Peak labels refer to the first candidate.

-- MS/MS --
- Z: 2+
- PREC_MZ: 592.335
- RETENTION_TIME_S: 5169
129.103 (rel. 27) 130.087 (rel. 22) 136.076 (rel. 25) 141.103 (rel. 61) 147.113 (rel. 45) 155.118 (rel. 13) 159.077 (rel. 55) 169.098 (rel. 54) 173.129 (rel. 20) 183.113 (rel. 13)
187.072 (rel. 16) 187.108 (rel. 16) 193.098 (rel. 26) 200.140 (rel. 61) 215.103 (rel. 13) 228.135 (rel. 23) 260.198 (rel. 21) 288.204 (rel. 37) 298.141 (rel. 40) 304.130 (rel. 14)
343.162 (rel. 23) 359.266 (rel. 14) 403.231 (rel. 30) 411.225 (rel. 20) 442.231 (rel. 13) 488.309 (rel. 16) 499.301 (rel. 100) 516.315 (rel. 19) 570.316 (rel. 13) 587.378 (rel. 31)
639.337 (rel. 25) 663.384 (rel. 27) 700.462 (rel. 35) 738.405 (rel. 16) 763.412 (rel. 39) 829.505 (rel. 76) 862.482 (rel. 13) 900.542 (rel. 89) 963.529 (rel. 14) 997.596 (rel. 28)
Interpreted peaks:
129.103  y1-H2O
130.087  y1-NH3
141.103  internal AP-CO
147.113  y1
159.077  a2
169.098  internal AP
187.072  b2
260.198  y2
298.141  internal PAQ(deam)
359.266  y3
411.225  internal PAQ(deam)I
488.309  y4
499.301  y9^2
587.378  y5
639.337  internal PAQ(deam)IVE
700.462  y6
829.505  y7
900.542  y8
997.596  y9
Interpretation: DAPAQ(deam)IVEVLK
Estimated confidence: near certain, 99%
Other possibilities: none close
Mods: deamidation on Q5 | Elemental formula: C53H90N12O18 | Calculated mass: 1182.6496 Da | Share of listed intensity explained: 62% | Cleavages seen: 9 of 10 | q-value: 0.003 | Neutral mass: 1182.655 Da | Order not shown by the fragments: D1-A2

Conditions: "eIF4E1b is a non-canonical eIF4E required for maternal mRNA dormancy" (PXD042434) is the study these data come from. Sampled organism(s): Danio rerio. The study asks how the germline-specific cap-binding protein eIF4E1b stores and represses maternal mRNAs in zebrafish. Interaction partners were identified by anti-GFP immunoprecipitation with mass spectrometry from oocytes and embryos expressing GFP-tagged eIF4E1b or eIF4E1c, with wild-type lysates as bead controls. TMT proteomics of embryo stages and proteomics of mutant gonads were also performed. Protease: trypsin. Fragmentation type: HCD.